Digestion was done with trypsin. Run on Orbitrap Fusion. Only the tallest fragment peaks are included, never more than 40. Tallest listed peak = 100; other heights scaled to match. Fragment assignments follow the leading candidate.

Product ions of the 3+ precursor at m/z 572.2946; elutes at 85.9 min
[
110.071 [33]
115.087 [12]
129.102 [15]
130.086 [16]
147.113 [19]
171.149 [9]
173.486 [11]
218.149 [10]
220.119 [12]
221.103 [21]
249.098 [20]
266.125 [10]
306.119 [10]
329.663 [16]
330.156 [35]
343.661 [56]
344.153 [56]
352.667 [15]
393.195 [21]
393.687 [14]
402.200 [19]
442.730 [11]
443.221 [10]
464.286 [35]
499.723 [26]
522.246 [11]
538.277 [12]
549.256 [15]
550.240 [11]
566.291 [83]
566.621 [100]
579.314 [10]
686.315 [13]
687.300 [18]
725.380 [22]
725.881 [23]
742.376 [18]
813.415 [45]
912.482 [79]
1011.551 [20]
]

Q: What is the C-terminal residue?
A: K, lysine.

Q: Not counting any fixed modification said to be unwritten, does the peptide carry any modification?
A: No modifications to list.

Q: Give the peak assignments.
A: 110.07 immonium H | 129.10 y1-H2O | 130.09 y1-NH3 | 147.11 y1 | 249.10 b2-NH3 | 266.13 b2 | 306.12 b3-NH3 | 343.66 b6-H2O++ | 344.15 b6-NH3++ | 352.67 b6++ | 393.20 b7-H2O++ | 393.69 b7-NH3++ | 402.20 b7++ | 442.73 b8-H2O++ | 443.22 b8-NH3++ | 464.29 y4 | 549.26 b5-H2O | 550.24 b5-NH3 | 566.29 precursor-H2O+++ | 566.62 precursor-NH3+++ | 579.31 y5 | 686.32 b6-H2O | 687.30 b6-NH3 | 725.38 y13++ | 725.88 y13++ iso1 | 742.38 y6 | 813.42 y7 | 912.48 y8 | 1011.55 y9

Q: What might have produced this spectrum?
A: QHGPFHVVAYDFGIK
Certainty: 99%
Runners-up: none

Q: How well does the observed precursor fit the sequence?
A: With a calculated m/z of 572.2949, the error comes to -0.4 ppm.

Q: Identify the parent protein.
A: Carbamoyl phosphate synthase arginine-specific small chain (CHLRE_06g308500v5, A8IMN5), residues 266 to 280.

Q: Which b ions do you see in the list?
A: b2, b6 and b7.